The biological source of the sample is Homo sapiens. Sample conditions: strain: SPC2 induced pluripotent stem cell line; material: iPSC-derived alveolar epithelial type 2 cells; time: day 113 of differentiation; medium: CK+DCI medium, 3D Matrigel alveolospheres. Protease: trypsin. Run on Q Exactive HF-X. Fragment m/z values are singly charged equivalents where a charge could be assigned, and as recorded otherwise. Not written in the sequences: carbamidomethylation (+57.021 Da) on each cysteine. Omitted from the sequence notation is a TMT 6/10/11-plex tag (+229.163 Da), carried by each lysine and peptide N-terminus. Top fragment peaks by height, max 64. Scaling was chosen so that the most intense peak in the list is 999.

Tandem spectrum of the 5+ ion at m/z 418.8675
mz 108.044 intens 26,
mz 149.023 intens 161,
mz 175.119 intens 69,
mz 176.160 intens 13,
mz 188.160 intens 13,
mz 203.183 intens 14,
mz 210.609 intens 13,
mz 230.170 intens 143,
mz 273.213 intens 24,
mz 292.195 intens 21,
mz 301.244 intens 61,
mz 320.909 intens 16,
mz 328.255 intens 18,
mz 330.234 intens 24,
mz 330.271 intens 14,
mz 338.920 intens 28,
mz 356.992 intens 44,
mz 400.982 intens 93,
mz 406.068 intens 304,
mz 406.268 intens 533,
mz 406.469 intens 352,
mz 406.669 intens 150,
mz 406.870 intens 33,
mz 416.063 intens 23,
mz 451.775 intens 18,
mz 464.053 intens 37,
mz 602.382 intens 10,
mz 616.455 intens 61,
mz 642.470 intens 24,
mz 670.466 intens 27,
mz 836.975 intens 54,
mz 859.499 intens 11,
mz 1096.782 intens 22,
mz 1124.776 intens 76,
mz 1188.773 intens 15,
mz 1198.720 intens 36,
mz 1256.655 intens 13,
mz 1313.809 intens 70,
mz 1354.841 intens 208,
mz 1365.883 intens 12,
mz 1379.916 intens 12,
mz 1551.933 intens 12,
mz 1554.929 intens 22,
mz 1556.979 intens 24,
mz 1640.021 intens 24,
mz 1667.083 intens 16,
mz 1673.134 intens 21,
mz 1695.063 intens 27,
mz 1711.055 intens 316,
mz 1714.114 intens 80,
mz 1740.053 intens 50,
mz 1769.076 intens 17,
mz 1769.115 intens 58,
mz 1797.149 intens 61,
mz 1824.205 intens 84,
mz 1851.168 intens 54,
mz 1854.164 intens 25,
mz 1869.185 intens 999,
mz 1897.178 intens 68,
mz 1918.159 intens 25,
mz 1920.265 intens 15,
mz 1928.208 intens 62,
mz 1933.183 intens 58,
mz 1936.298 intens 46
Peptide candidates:
  M[+15.9949]KPKPWSKR [0.90]
Elemental formula: C85[13C]16H168N20[15N]4O20S; Precursor error: +0.3 ppm; Explained intensity: 35%; Bonds covered: 3 of 8; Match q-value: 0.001; Protein: Large ribosomal subunit protein bL19m (MRPL19, P49406); Position in protein: 224-232; Species: Homo sapiens
Assigned peaks: 175.119 -> y1, 451.775 -> y5^2, 1714.114 -> y8, 1188.773 -> b4, 602.382 -> y3-17, 670.466 -> b2-64, 1124.776 -> b4-64, 406.068 -> parent-64^5, 230.170 -> intact tag, 406.268 -> parent-64^5 iso1, 406.469 -> parent-64^5 iso2, 406.669 -> parent-64^5 iso3